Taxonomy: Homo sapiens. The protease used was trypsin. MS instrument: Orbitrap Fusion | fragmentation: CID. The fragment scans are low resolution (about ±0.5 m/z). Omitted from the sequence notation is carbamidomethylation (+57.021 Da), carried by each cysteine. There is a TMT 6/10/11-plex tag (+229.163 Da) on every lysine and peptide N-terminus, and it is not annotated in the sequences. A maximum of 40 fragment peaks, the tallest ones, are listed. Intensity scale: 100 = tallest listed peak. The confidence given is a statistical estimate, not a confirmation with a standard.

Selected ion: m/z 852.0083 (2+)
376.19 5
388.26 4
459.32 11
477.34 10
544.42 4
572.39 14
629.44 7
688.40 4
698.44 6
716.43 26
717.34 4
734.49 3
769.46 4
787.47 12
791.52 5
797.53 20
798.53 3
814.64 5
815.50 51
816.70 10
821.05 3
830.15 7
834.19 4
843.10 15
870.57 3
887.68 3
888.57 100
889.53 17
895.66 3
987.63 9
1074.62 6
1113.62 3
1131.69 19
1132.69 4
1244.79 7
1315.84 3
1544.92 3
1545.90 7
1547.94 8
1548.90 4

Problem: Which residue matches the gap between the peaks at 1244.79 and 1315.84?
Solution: Measured gap 71.05 versus residue mass 71.04: a match to alanine (A).

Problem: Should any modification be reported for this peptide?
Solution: Nope.

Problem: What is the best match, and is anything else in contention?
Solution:
#1 GTALGSVPGGSITK [99%]

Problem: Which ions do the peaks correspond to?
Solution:
* 376.19 = y(1)
* 477.34 = y(2)
* 734.49 = y(5)
* 791.52 = y(6)
* 888.57 = y(7)
* 987.63 = y(8)
* 1074.62 = y(9)
* 1131.69 = y(10)
* 1244.79 = y(11)
* 1315.84 = y(12)
* 388.26 = b(2)
* 459.32 = b(3)
* 572.39 = b(4)
* 629.44 = b(5)
* 716.43 = b(6)
* 815.50 = b(7)
* 1113.62 = b(11)
* 870.57 = y(7)-H2O
* 698.44 = b(6)-H2O
* 797.53 = b(7)-H2O
* 544.42 = a(4)
* 688.40 = a(6)
* 787.47 = a(7)
* 843.10 = prec-H2O²⁺
* 717.34 = b(6) iso1
* 816.70 = b(7) iso1
* 889.53 = y(7) iso1
* 1132.69 = y(10) iso1

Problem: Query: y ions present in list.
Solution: y1, y2, y5, y6, y7, y8, y9, y10, y11 and y12.

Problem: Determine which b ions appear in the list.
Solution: b2, b3, b4, b5, b6, b7 and b11.

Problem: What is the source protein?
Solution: Nuclear receptor corepressor 2 (NCOR2, Q9Y618), residues 1197 to 1210.